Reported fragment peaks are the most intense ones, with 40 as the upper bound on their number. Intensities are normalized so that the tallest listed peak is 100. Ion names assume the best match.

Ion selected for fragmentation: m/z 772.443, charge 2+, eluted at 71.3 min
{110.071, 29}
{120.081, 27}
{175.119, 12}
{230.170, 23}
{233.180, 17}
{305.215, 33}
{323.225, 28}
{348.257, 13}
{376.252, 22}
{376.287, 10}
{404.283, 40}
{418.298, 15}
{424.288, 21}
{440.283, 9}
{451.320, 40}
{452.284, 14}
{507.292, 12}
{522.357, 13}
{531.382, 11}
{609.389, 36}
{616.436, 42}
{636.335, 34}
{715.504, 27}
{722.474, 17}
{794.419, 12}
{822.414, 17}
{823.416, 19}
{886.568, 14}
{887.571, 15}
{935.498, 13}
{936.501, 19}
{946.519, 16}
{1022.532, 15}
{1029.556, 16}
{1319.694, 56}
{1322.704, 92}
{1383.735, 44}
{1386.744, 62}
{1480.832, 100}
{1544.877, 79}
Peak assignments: 451.320 (y1 +K(tmtpro)), 522.357 (y2 +A), 609.389 (y3 +S), 722.474 (y4 +I), 376.252 (b1 +(tmtpro)-A), 507.292 (b2 +M), 636.335 (b3 +E), 822.414 (b4 +W), 935.498 (b5 +I), 1022.532 (b6 +S), 348.257 (a1), 794.419 (a4), 305.215 (cleaved tag)
Plausible peptides: {"(tmtpro)-AMEWISAK(tmtpro)": "99%"}
Chemical formula: C58[13C]14H116N12[15N]4O18S; Theoretical neutral mass: 1542.8725 Da; Share of listed intensity explained: 24%; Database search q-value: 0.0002; Source protein: ATP-dependent 6-phosphofructokinase, platelet type (Pfkp, P47860)

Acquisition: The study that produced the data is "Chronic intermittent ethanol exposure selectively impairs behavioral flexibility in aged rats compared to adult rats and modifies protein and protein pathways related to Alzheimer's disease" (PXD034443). Sample from Rattus norvegicus. Recorded for this sample: material: hippocampus; time: aged (70 weeks old at start); tmt mix: ethanol gavage and water gavage rats; fraction: 16. The peptides result from digestion with trypsin. Acquisition was done on Q Exactive HF.